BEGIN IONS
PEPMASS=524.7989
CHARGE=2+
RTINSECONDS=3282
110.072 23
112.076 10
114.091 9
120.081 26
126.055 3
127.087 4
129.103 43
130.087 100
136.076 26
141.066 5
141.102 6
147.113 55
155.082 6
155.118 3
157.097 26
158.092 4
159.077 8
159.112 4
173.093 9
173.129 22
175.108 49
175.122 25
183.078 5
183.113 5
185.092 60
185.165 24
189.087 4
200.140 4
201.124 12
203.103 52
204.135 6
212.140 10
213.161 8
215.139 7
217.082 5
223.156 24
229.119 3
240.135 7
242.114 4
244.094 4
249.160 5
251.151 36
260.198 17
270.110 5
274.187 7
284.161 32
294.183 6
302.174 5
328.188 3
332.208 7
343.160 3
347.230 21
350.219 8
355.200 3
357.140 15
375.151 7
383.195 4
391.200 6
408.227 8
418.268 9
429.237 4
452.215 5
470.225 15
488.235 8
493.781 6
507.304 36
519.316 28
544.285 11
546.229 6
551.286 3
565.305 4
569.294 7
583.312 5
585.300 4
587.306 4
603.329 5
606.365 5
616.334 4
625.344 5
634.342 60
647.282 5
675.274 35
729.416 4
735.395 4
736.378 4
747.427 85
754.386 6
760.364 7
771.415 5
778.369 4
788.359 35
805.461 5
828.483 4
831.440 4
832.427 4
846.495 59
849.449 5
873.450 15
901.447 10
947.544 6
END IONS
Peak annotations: 129.10 is y1-H2O | 130.09 is y1-NH3 | 141.07 is internal AS-H2O | 147.11 is y1 | 155.08 is internal TA-H2O | 159.08 is internal AS | 173.09 is internal TA | 173.13 is internal TV-CO | 175.11 is a2 | 183.11 is internal TV-H2O | 185.09 is b2-H2O | 185.17 is internal VI-CO | 189.09 is internal DT-CO | 201.12 is internal TV | 203.10 is b2 | 213.16 is internal VI | 217.08 is internal DT | 229.12 is internal ID | 260.20 is y2 | 284.16 is b3-H2O | 302.17 is b3 | 328.19 is internal VID | 347.23 is y3 | 375.15 is internal DTAS | 418.27 is y4 | 429.24 is internal TVID | 519.32 is y5 | 616.33 is y6-H2O | 634.34 is y6 | 729.42 is y7-H2O | 747.43 is y7 | 828.48 is y8-H2O | 846.50 is y8 | 947.54 is y9
Candidate peptides:
  TTVIDTASIK	99%
PTMs: none
Molecular formula: C45H81N11O17
Monoisotopic mass: 1047.5812 Da
Bonds covered: 9 of 9
Organism: Bombyx mori
Residues the ladder does not order: none

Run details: organism=Bombyx mori. The sample: material: whole animal; time: pupa, day 3 post-pupation; stage: pupa. Protein cleavage by trypsin. Precursors were fragmented using HCD; instrument: Orbitrap Exploris 480.